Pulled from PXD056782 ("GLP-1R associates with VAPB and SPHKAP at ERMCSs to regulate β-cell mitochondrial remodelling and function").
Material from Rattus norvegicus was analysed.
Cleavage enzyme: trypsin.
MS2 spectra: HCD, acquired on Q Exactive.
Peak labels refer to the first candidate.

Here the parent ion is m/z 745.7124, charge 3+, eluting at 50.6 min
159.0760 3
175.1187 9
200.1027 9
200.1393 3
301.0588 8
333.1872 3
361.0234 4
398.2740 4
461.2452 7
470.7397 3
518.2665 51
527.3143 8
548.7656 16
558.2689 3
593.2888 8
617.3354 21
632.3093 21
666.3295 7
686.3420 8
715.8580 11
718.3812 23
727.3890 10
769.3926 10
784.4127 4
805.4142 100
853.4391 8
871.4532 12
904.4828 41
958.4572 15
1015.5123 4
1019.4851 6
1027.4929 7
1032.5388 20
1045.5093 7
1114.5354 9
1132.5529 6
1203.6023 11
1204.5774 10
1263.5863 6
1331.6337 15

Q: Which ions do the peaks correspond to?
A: 175.1187 = y1 +R, 333.1872 = y3 +AS, 461.2452 = y4 +Q, 518.2665 = y5 +G, 617.3354 = y6 +V, 718.3812 = y7 +T, 805.4142 = y8 +S, 904.4828 = y9 +V, 1032.5388 = y10 +Q, 398.2740 = b4, 527.3143 = b5 +E, 727.3890 = b7 +AE, 784.4127 = b8 +G, 871.4532 = b9 +S, 1045.5093 = b11 +SS, 1132.5529 = b12 +S, 1331.6337 = b14 +AQ, 666.3295 = b14^2+, 715.8580 = b15^2+ +V, 1015.5123 = y10-NH3, 853.4391 = b9-H2O, 470.7397 = b10-H2O^2+, 1027.4929 = b11-H2O, 1114.5354 = b12-H2O, 558.2689 = b12-NH3^2+, 593.2888 = b13-H2O^2+, 159.0760 = int(SA), 200.1027 = int(AQ)

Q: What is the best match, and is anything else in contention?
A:
  KGVLEAEGSSSSAQVSTVGQASR | 0.99

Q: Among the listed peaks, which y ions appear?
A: y1, y3, y4, y5, y6, y7, y8, y9 and y10.

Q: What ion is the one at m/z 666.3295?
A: m/z 666.3295 = b14^2+; the first 14 residues (KGVLEAEGSSSSAQ), charge 2+.

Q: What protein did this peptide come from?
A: Trinucleotide repeat containing adaptor 6B (Tnrc6b, A0A0G2K6R0), residues 358 to 380 (shared; other genes: 1).